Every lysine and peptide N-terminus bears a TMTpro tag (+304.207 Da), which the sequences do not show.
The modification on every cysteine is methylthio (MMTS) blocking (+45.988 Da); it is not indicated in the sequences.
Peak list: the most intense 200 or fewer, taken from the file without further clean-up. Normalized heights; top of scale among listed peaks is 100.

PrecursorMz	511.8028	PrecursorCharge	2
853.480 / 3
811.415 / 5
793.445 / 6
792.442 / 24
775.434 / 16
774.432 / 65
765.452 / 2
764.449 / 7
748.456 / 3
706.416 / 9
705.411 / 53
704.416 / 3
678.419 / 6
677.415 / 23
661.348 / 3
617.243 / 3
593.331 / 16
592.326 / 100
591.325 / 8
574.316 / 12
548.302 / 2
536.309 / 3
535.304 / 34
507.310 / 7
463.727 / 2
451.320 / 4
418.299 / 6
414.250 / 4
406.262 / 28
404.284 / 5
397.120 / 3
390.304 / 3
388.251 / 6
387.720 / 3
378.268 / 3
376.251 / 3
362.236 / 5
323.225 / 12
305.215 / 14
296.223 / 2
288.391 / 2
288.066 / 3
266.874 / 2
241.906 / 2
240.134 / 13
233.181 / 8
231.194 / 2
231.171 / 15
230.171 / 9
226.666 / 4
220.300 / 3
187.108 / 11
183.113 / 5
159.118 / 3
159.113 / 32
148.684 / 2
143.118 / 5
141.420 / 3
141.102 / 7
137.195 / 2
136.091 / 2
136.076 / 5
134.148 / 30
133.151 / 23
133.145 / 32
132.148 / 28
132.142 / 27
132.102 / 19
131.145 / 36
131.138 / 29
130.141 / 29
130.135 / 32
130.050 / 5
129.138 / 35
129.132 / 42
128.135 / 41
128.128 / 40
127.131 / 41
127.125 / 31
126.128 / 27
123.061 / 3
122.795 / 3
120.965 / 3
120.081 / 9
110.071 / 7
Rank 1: TEGLSVL - 0.90
PTMs: only the fixed ones
Formula: C39[13C]7H80N8[15N]2O15
Explained intensity: 82%
Backbone bonds with an ion: 5 of 6
From protein: Eukaryotic translation initiation factor 2 subunit 1 (EIF2S1, P05198)
Protein positions: 245-251
Organism: Homo sapiens
Precursor neutral mass: 1021.591 Da
Specificity: one end was not made by the enzyme
Order not fixed by the main ion series: V6-L7
Peaks accounted for: 126.128: reporter, 127.125: reporter, 127.131: reporter, 128.128: reporter, 128.135: reporter, 129.132: reporter, 129.138: reporter, 130.135: reporter, 130.141: reporter, 131.138: reporter, 131.145: reporter, 132.142: reporter, 132.148: reporter, 133.145: reporter, 133.151: reporter, 134.148: reporter, 159.113: internal SV-CO, 187.108: internal SV, 231.171: y2, 305.215: cleaved tag, 378.268: a1, 406.262: b1, 507.310: a2, 535.304: b2, 536.309: b2 iso1, 574.316: b3-H2O, 592.326: b3, 593.331: b3 iso1, 677.415: a4, 678.419: a4 iso1, 705.411: b4, 706.416: b4 iso1, 764.449: a5, 765.452: a5 iso1, 774.432: b5-H2O, 775.434: b5-H2O iso1, 792.442: b5, 793.445: b5 iso1

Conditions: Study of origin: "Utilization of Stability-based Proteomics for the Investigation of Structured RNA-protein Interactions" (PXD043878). Sampled organism(s): Homo sapiens. The sample: strain: LNCaP; material: nuclear lysate. Digestion was done with trypsin. Instrument: Orbitrap Exploris 480 (fragmentation by HCD).